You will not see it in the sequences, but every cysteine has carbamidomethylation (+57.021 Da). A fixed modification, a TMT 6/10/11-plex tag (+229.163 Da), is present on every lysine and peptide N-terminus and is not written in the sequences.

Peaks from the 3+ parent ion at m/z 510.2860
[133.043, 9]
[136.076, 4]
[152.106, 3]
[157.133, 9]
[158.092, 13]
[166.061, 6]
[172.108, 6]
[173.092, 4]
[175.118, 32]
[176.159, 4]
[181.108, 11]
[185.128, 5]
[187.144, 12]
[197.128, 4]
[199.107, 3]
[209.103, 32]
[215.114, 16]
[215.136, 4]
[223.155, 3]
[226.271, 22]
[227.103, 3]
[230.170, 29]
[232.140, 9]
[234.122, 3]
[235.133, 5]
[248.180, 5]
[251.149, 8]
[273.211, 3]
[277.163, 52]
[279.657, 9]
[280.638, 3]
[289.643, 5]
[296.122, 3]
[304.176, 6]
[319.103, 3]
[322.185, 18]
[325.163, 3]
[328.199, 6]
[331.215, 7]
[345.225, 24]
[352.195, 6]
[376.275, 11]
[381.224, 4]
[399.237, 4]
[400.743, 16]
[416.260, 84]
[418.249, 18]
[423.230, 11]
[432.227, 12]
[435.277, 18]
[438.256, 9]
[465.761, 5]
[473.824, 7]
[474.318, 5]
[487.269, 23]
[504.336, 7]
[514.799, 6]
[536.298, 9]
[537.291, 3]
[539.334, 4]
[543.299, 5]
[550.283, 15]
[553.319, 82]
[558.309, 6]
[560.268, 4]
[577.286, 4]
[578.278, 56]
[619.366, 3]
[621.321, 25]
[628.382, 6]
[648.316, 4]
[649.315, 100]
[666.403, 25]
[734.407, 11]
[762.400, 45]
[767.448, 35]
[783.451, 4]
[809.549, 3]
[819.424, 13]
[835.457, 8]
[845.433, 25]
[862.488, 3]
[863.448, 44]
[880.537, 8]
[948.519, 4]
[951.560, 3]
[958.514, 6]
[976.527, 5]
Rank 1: TSCALTIHAIGR, 99%
PTMs: only the fixed ones; Molecular formula: C62[13C]4H114N19[15N]O19S; Monoisotopic mass: 1527.8394 Da; Precursor mass error: -2.1 ppm; Explained intensity: 75%; Bonds covered: 11 of 11; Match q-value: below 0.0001; Measured neutral mass: 1527.836 Da; Residues whose order the peaks leave open: none
What each peak is: 133.04 [immonium C(cam)], 157.13 [internal-AL-CO], 158.09 [y1-NH3], 175.12 [y1], 181.11 [internal-HA-CO], 185.13 [internal-AL], 187.14 [internal-LT-CO], 197.13 [internal-LT-H2O], 209.10 [internal-HA], 215.11 [y2-NH3], 215.14 [internal-LT], 223.16 [internal-IH-CO], 230.17 [whole tag], 232.14 [y2], 251.15 [internal-IH], 277.16 [y5²⁺], 322.19 [internal-IHA], 328.20 [y3-NH3], 331.22 [b1], 345.23 [y3], 352.20 [internal-TIH], 399.24 [y4-NH3], 416.26 [y4], 418.25 [b2], 536.30 [y5-NH3], 550.28 [a3], 553.32 [y5], 560.27 [b3-H2O], 578.28 [b3], 621.32 [a4], 649.32 [b4], 666.40 [y6], 734.41 [a5], 762.40 [b5], 767.45 [y7], 835.46 [a6], 845.43 [b6-H2O], 863.45 [b6], 880.54 [y8], 958.51 [b7-H2O], 976.53 [b7]

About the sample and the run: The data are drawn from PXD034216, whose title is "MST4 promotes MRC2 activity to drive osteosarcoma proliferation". The analysed material came from Homo sapiens. Sample conditions: strain: SaOS-2; material: osteosarcoma cells; tmt mix: MST4 overexpression and empty vector control, three replicates each. Cleaved with trypsin. Instrument: Orbitrap Fusion; fragmentation: HCD.